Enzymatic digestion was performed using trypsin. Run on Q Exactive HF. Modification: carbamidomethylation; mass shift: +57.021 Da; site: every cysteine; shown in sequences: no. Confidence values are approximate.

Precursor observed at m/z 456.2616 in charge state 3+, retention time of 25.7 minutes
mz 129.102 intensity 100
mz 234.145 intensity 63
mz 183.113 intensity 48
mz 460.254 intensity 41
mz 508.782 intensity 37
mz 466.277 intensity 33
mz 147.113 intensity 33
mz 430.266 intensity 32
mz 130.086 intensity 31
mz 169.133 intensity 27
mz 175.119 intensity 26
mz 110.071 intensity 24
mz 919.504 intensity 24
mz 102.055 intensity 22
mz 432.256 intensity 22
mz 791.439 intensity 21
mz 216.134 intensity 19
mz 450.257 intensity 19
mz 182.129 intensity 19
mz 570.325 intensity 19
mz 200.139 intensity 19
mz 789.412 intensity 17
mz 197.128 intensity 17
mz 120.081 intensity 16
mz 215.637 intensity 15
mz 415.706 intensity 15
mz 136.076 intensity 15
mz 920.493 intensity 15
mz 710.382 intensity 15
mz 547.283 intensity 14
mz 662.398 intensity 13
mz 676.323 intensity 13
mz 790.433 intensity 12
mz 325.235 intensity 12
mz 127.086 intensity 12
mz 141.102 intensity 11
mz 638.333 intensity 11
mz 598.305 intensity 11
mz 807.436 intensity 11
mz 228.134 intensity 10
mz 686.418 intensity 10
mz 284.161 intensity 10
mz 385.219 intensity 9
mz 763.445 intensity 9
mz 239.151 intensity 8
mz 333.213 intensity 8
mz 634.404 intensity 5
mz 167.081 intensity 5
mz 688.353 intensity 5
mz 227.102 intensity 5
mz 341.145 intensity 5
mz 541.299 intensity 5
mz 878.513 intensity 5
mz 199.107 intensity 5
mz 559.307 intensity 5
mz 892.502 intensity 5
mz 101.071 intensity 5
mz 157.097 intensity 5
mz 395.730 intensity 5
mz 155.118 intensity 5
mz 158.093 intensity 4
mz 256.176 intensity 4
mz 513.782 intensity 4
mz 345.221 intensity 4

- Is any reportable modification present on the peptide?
  Nope.

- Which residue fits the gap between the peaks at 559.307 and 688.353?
  Gap: 129.046 | Match: glutamate (E) | Residue mass: 129.043

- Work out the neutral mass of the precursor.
  It comes to 1365.763 Da, via (m/z − 1.00728) × 3.

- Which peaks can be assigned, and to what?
  y1 (147.113); y2 (234.145); y3 (333.213); y4 (430.266); y4^2 (215.637); y5 (559.307); y6 (688.353); y10^2 (570.325); b2 (228.134); y1-18 (129.102); y1-17 (130.086); y2-18 (216.134); y5-18 (541.299); b4-17 (466.277); b6-17 (662.398); b7-17 (791.439); b7-18^2 (395.730); b8-18 (919.504); b8-17 (920.493); b8-18^2 (460.254); b9-18^2 (508.782); a1 (101.071); a2 (200.139); parent-18^3 (450.257); PV-28 internal (169.133); PV internal (197.128); EP-28 internal (199.107); EP internal (227.102); VR internal (256.176); PVS internal (284.161); imm E (102.055)

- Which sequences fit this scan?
  QVVRPVEEPVSK (near certain, 99%)

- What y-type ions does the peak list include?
  y1, y2, y3, y4, y5, y6 and y10.

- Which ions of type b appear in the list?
  b2.